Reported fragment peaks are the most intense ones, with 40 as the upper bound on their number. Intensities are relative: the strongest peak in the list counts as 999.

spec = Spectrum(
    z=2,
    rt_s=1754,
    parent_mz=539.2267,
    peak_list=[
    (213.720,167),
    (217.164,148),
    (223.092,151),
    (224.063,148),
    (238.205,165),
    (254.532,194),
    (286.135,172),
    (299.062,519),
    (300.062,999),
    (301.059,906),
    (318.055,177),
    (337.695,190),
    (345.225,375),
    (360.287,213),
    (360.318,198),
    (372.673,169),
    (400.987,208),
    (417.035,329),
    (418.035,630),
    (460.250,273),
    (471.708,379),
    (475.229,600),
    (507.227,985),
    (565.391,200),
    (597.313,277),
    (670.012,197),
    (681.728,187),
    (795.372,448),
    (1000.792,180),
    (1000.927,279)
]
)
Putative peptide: AM[Oxidation]DM[Oxidation]HDLGR (0.90)
Modified residues: oxidation on M2 and oxidation on M4 | Chemical formula: C41H68N14O16S2 | Explained intensity: 25% | Bonds covered: 4 of 8 | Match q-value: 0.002 | Source protein: Homoserine O-acetyltransferase (metXA, Q8KES7) | Location: 270-278 | Taxon: Chlorobaculum tepidum | Precursor neutral mass: 1076.439 Da | Order not fixed by the main ion series: A1-D3, L7-R9
What each peak is:
- 345.225: y3
- 460.250: y4
- 597.313: y5
- 372.673: y6^2+
- 795.372: y7-CH4SO
- 507.227: p-CH4SO^2+

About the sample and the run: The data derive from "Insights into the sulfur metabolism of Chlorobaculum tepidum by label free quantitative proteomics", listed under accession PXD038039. Species sampled: Chlorobaculum tepidum TLS. The sample: material: whole cell lysate; time: 40 hours post incubation. Protein digestion was performed with trypsin. The method of fragmentation was HCD.